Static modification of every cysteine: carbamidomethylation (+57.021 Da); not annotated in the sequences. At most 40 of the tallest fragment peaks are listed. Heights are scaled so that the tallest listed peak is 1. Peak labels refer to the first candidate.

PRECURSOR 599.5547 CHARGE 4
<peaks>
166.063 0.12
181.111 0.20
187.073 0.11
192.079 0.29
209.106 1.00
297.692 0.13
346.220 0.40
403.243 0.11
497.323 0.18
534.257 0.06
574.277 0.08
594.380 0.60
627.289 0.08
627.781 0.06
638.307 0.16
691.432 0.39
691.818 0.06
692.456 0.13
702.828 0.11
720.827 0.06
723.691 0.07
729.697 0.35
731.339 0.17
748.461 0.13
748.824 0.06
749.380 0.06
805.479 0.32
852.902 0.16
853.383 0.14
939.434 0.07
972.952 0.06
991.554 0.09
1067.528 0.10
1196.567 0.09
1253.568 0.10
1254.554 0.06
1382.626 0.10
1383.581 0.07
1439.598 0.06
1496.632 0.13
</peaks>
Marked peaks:
mz,ion
181.111,a2
187.073,int EG
209.106,b2
297.692,y5 2+
346.220,y6 2+
403.243,y8 2+
497.323,y4
574.277,b10 2+
594.380,y5
638.307,b11 2+
691.432,y6
702.828,b12 2+
729.697,y20 3+
731.339,b13 2+
748.461,y7
805.479,y8
Sequences that fit: {"AHPCLRPEGEQEGEGGPPPRPK": "90%"}
Elemental formula: C101H159N33O33S
Calculated monoisotopic mass: 2394.1499 Da
Error: +16.6 ppm
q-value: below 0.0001
Species: Homo sapiens
Precursor neutral mass: 2394.190 Da

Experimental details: Biological source: Homo sapiens. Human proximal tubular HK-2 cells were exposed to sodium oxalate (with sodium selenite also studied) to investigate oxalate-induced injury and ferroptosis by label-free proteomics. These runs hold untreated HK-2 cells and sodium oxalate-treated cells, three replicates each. Recorded for this sample: strain: HK-2; material: cells; treatment: sodium oxalate. Proteolysis: trypsin. Fragmentation by HCD; spectra measured on Q Exactive.